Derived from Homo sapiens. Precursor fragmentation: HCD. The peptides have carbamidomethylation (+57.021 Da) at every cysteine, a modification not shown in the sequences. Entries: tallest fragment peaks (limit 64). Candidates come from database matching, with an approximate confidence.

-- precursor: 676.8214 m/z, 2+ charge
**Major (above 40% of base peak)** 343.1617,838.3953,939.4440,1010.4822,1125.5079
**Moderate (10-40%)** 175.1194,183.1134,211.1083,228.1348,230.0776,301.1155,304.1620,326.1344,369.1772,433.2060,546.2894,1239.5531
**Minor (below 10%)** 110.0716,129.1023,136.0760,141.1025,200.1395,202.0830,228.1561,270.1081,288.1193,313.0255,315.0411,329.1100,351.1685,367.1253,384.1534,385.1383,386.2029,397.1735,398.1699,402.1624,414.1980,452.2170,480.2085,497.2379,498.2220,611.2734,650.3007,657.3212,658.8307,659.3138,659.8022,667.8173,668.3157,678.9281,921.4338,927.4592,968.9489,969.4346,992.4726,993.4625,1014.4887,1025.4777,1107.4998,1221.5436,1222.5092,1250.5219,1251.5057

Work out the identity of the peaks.
136.0760 (Y immonium) | 175.1194 (y1) | 200.1395 (a2) | 202.0830 (int. ND-CO) | 211.1083 (b2-NH3) | 228.1348 (b2) | 230.0776 (int. ND) | 270.1081 (int. DAT-H2O) | 288.1193 (int. DAT) | 301.1155 (int. NDA) | 304.1620 (y2) | 326.1344 (b3-NH3) | 343.1617 (b3) | 386.2029 (a4) | 397.1735 (b4-NH3) | 402.1624 (int. NDAT) | 414.1980 (b4) | 433.2060 (y3) | 497.2379 (b5-H2O) | 498.2220 (b5-NH3) | 546.2894 (y4) | 611.2734 (y10-H2O++) | 657.3212 (y5-H2O) | 667.8173 (precursor-H2O++) | 668.3157 (precursor-H2O++ 13C) | 838.3953 (y6) | 921.4338 (y7-H2O) | 939.4440 (y7) | 992.4726 (y8-H2O) | 993.4625 (y8-NH3) | 1010.4822 (y8) | 1107.4998 (y9-H2O) | 1125.5079 (y9) | 1221.5436 (y10-H2O) | 1239.5531 (y10)

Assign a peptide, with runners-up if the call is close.
LNDATYELEER, 99%

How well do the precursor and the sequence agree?
Using the theoretical m/z of 676.8201, one obtains an error of +2.0 ppm.